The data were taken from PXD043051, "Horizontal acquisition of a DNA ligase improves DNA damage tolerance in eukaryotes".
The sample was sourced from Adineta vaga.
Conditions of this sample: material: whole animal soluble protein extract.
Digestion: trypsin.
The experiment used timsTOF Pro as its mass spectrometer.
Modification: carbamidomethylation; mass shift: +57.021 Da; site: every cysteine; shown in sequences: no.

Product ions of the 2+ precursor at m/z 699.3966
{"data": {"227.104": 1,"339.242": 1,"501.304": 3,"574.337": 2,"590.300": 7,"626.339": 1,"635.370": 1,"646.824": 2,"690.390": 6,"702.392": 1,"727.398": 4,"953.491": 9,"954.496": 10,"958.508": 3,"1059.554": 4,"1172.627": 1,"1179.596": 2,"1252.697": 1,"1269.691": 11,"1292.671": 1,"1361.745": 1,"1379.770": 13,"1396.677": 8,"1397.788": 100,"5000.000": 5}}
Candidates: {"KPLTQQQQTGIR": "high, 99%"}
Modified residues: none
Elemental formula: C59H104N20O19
Theoretical neutral mass: 1396.7787 Da
Matched intensity: 65%
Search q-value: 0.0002
Ions assigned: 1397.788 = precursor | 1269.691 = y11 | 690.390 = precursor-H2O²⁺ | 1059.554 = y9 | 958.508 = y8 | 574.337 = y5 | 339.242 = b3 | 702.392 = y6 | 1172.627 = y10 | 626.339 = y11-H2O²⁺